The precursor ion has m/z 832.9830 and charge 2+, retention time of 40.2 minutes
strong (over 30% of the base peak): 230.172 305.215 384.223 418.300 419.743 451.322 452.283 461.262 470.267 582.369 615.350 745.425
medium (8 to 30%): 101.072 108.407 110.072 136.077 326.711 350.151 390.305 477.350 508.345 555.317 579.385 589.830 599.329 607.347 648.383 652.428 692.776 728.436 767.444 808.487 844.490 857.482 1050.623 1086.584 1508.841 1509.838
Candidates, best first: {"[TMTpro]-FYLETQAGK[TMTpro]": "99%"}
Modifications: a TMTpro tag on the N-terminus and a TMTpro tag on K9
Calculated monoisotopic mass: 1663.9431 Da
Matched intensity: 32%
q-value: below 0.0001
Organism: Mus musculus
Stretches of unproven order: T5-Q6
Explained peaks: {"imm. Q": 101.072, "imm. Y": 136.077, "whole tag": 305.215, "y1": 451.322, "b1": 452.283, "y2": 508.345, "y3": 579.385, "y8 2+": 607.347, "b2": 615.350, "b3": 728.436, "y5": 808.487, "b4": 857.482, "y7": 1050.623, "b6": 1086.584}

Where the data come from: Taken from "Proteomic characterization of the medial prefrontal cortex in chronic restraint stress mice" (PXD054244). The sample originates from Mus musculus. Conditions of this sample: material: medial prefrontal cortex. Protease used: trypsin. Note that the instrument was Orbitrap Fusion Lumos.